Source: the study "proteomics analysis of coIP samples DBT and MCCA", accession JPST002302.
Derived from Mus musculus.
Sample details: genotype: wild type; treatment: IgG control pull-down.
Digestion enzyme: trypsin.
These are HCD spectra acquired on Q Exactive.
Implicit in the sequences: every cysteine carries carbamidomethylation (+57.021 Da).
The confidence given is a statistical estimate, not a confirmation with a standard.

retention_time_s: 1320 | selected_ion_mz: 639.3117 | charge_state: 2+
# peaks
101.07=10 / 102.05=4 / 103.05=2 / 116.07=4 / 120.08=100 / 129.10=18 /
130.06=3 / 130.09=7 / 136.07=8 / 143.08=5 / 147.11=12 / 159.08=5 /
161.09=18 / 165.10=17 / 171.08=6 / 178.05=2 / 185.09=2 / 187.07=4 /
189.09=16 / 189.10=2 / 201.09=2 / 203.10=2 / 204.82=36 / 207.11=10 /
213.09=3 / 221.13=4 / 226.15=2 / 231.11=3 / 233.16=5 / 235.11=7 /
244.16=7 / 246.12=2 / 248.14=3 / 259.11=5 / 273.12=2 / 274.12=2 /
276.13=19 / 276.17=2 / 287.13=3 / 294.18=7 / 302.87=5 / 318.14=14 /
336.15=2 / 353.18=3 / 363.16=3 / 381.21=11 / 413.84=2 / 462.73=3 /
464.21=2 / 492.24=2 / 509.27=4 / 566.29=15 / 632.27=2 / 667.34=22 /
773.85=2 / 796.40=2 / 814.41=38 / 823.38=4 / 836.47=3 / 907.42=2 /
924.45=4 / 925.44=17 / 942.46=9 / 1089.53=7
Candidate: TSFQFTGQSFK (almost certain)
Mods: none
Mass error: +0.0 ppm
Matched intensity: 73%
Backbone bonds with an ion: 9 of 10
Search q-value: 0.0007
From protein: Titin (Ttn, A2ASS6)
Position in protein: 34591-34601
Residues the ladder does not order: T1-S2
Assignments: imm Q = 101.07, imm F = 120.08, y1-H2O = 129.10, y1-NH3 = 130.09, y1 = 147.11, internal TG = 159.08, a2 = 161.09, b2-H2O = 171.08, b2 = 189.09, internal SF-CO = 207.11, internal SF = 235.11, internal FQ-CO = 248.14, internal GQS = 273.12, internal FQ = 276.13, y2-H2O = 276.17, internal TGQ = 287.13, y2 = 294.18, b3-H2O = 318.14, b3 = 336.15, internal SFQ = 363.16, y3 = 381.21, y8-H2O 2+ = 462.73, b4 = 464.21, y4-NH3 = 492.24, y4 = 509.27, y5 = 566.29, y6 = 667.34, y7-H2O = 796.40, y7 = 814.41, y8-H2O = 924.45, y8-NH3 = 925.44, y8 = 942.46, y9 = 1089.53